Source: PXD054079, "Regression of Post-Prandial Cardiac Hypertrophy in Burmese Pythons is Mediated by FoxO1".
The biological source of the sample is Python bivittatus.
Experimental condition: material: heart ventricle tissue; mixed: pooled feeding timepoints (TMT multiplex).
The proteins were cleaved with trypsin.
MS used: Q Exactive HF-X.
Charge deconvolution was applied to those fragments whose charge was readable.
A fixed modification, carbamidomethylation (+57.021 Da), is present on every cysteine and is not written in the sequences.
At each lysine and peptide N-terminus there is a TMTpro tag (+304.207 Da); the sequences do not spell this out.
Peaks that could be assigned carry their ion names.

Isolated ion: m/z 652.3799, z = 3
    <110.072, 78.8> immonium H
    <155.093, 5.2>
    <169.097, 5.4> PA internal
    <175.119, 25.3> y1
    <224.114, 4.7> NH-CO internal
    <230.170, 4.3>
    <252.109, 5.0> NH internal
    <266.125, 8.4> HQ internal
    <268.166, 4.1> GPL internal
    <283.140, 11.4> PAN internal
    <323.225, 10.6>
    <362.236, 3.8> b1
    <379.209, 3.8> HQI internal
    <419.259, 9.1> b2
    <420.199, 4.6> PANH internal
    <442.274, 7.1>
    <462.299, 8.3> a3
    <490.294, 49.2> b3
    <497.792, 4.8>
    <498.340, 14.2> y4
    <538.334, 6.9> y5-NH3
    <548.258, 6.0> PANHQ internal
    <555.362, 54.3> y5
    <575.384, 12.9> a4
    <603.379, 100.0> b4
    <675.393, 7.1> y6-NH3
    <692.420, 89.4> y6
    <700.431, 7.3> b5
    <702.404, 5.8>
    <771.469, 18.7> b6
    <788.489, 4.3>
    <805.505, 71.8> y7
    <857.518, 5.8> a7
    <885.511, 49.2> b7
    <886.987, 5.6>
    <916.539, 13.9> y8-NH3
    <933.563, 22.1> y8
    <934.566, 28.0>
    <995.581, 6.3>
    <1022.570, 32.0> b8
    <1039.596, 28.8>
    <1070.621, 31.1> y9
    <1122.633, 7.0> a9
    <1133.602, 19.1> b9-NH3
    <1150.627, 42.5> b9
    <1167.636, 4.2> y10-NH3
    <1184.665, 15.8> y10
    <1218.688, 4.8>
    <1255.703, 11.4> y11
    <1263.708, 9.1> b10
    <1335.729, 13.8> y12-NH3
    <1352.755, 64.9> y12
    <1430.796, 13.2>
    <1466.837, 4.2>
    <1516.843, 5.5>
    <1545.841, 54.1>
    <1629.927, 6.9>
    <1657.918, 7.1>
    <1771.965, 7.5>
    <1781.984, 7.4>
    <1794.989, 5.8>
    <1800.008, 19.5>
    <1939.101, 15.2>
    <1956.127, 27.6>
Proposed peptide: GGALPANHQIHGPLLR (prob. 99%)
Elemental formula: C81[13C]7H144N26[15N]2O22; Precursor mass error: -0.3 ppm; Explained intensity: 77%; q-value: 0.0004; Protein: Basement membrane-specific heparan sulfate proteoglycan core protein (HSPG2, A0A9F5JAX4); Protein positions: 2372-2387; Observed mass: 1954.118 Da; Residues the ladder does not order: P13-L15